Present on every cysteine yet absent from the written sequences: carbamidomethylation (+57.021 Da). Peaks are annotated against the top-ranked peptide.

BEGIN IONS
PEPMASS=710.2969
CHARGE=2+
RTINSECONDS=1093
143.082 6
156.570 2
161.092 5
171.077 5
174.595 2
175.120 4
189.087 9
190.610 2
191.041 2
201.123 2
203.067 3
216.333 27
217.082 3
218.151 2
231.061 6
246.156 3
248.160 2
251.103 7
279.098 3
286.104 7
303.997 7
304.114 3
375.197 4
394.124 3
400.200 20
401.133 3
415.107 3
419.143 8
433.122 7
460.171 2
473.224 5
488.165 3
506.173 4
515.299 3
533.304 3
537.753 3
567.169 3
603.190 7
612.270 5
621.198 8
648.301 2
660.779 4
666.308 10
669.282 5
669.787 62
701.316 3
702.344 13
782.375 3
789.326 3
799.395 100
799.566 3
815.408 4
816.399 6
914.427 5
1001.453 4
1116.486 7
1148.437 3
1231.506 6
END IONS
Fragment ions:
161.092 → a2
171.077 → b2-H2O
175.120 → y1
189.087 → b2
203.067 → DS internal
217.082 → TD internal
231.061 → DD internal
246.156 → y2
286.104 → b3-H2O
304.114 → b3
375.197 → y3
400.200 → y7^2
401.133 → b4-H2O
419.143 → b4
433.122 → DDSD internal
488.165 → b5-H2O
506.173 → b5
603.190 → b6-H2O
621.198 → b6
702.344 → y6
782.375 → y7-NH3
799.395 → y7
914.427 → y8
1001.453 → y9
1116.486 → y10
1231.506 → y11
Sequence: STDDSDPPTEEAR 99%
Formula: C55H86N16O28
Calculated mass: 1418.5797 Da
Backbone bonds with an ion: 9 of 12
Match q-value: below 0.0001
Protein: Microtubule associated protein 1A (MAP1A, A0A3Q1M9Z4)
Position in protein: 2779-2791
Protein's organism: Bos taurus
Neutral mass: 1418.579 Da
Residues whose order the peaks leave open: S1-T2, P8-E10

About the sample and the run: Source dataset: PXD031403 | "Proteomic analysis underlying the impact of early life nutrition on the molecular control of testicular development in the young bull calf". This one is from Bos taurus. Digestion protease: trypsin. Instrument used: Q Exactive. Fragmentation used: HCD.